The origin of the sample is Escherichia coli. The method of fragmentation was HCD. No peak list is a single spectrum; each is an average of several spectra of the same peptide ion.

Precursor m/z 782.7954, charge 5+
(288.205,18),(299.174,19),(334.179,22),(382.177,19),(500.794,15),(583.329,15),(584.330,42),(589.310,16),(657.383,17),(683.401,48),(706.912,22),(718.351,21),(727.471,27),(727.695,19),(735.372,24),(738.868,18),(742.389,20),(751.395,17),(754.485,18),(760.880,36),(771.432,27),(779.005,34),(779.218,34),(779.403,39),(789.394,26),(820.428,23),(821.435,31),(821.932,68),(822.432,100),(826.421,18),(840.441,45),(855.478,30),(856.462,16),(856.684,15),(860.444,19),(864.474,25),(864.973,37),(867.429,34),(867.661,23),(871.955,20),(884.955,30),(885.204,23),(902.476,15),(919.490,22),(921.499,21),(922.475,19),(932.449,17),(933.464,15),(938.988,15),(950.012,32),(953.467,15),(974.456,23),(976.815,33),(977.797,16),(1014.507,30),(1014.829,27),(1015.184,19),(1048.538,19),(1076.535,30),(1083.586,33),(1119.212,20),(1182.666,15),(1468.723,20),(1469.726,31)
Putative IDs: {"IISLQENAIAAESDRFEDLDHRFHSIIAEATQNR": 0.90}
Modifications: none | Formula: C168H265N51O57 | Monoisotopic mass: 3908.9405 Da | Matched intensity: 18% | Bonds covered: 9 of 33
Peak assignments:
m/z 840.441: y14^2
m/z 779.403: p-NH3^5
m/z 976.815: y25^3
m/z 1076.535: y18^2
m/z 1014.507: y26^3
m/z 1014.829: y26^3 iso1
m/z 789.394: y7
m/z 718.351: y6
m/z 1119.212: y29^3
m/z 589.310: y5
m/z 902.476: y8